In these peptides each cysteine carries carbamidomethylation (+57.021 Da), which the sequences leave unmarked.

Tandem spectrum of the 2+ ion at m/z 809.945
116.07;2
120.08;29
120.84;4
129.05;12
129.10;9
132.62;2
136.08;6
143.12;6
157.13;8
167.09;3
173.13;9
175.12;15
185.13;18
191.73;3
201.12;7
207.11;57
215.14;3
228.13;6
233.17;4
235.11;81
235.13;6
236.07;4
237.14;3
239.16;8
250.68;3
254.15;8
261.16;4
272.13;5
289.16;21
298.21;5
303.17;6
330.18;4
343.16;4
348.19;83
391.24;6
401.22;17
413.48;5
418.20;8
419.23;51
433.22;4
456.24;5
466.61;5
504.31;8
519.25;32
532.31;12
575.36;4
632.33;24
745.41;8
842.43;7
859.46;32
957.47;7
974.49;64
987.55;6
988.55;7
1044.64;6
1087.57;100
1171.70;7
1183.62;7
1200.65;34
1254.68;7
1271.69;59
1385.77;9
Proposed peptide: SFIAILDNLLTENR, confident, 99%
Mods: none | Molecular formula: C72H119N19O23 | Calculated monoisotopic mass: 1617.8726 Da | Precursor neutral mass: 1617.875 Da | Order not shown by the fragments: S1-F2, N8-L9
Interpreted peaks:
120.08  immonium F
157.13  internal IA-28
175.12  y1
185.13  internal IA
207.11  a2
215.14  internal LT
228.13  internal NL
233.17  internal FI-28
235.11  b2
261.16  internal FI
272.13  y2-17
289.16  y2
298.21  internal IAI
330.18  b3-18
343.16  internal LDN
348.19  b3
391.24  a4
401.22  b4-18
418.20  y3
419.23  b4
456.24  internal ILDN
504.31  a5
519.25  y4
532.31  b5
632.33  y5
842.43  y7-17
859.46  y7
957.47  y8-17
974.49  y8
987.55  b9
988.55  b9 iso1
1087.57  y9
1183.62  y10-17
1200.65  y10
1254.68  y11-17
1271.69  y11

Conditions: The sample: genotype: wild type; material: liver. Proteolysis was carried out with trypsin. Fragmented using HCD.